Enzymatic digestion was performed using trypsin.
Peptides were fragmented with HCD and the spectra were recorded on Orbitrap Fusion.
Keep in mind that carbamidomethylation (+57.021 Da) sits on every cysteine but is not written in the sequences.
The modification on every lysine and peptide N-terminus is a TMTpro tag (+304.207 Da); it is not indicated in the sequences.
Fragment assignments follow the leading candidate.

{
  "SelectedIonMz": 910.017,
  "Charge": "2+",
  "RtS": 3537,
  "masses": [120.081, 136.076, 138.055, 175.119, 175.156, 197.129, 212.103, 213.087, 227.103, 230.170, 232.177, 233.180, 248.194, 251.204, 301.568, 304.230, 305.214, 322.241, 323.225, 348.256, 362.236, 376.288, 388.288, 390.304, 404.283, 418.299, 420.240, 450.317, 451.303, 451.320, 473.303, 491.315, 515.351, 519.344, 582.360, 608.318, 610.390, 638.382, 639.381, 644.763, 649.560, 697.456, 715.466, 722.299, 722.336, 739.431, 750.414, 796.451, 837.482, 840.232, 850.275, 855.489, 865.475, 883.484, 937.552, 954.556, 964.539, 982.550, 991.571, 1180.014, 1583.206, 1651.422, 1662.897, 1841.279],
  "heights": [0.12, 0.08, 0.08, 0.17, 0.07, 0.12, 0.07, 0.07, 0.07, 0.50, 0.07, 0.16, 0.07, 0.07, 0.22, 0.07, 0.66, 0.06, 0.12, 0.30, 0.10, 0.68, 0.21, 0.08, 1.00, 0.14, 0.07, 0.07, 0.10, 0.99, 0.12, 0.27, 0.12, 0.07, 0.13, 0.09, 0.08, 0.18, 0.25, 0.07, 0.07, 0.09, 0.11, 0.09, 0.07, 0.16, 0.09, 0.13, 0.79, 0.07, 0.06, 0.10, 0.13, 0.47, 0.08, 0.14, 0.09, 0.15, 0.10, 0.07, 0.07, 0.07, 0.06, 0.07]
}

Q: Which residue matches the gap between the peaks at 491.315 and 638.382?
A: Gap: 147.067 | Match: phenylalanine (F) | Residue mass: 147.068

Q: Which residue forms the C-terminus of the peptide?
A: Lysine, K.

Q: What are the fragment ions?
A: 120.081 = immonium F, 197.129 = VP internal, 305.214 = whole tag, 376.288 = a1, 404.283 = b1, 451.320 = y1, 473.303 = b2-H2O, 491.315 = b2, 582.360 = y2, 610.390 = a3, 638.382 = b3, 639.381 = y3, 739.431 = b4, 796.451 = b5, 837.482 = y5, 855.489 = a6, 865.475 = b6-H2O, 883.484 = b6, 954.556 = a7, 964.539 = b7-H2O, 982.550 = b7

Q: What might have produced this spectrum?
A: VSFTGSVPTGMK (confident)

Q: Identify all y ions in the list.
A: y1, y2, y3 and y5.